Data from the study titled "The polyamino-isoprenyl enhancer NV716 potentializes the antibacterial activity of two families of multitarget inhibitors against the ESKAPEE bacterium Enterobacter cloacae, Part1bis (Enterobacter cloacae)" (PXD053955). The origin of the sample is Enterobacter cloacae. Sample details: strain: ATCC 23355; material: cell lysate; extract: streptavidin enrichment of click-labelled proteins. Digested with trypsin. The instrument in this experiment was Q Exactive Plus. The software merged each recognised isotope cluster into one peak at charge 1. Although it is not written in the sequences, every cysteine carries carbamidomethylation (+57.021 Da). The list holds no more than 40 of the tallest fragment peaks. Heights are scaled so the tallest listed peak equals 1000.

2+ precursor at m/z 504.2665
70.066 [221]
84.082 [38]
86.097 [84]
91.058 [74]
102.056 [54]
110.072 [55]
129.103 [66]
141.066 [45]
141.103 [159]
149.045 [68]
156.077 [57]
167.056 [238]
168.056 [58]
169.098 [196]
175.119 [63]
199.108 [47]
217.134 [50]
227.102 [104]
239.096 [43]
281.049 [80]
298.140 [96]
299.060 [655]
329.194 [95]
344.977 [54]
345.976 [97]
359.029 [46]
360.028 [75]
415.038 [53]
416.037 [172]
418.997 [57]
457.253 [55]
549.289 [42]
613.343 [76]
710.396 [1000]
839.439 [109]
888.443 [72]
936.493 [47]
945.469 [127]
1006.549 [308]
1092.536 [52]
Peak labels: [(175.119, "y1"), (329.194, "y3"), (457.253, "y4"), (613.343, "y6"), (710.396, "y7"), (839.439, "y8"), (936.493, "y9"), (169.098, "b2"), (298.140, "b3"), (141.103, "a2"), (199.108, "PE-CO internal"), (227.102, "PE internal"), (70.066, "imm(P)"), (102.056, "imm(E)")]
Interpretation: APEPGVQPGR (99%)
Mods: none
Chemical formula: C43H70N14O14
Theoretical neutral mass: 1006.5196 Da
Bonds covered: 7 of 9
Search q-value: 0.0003
Measured neutral mass: 1006.518 Da
Order not fixed by the main ion series: G5-V6, P8-G9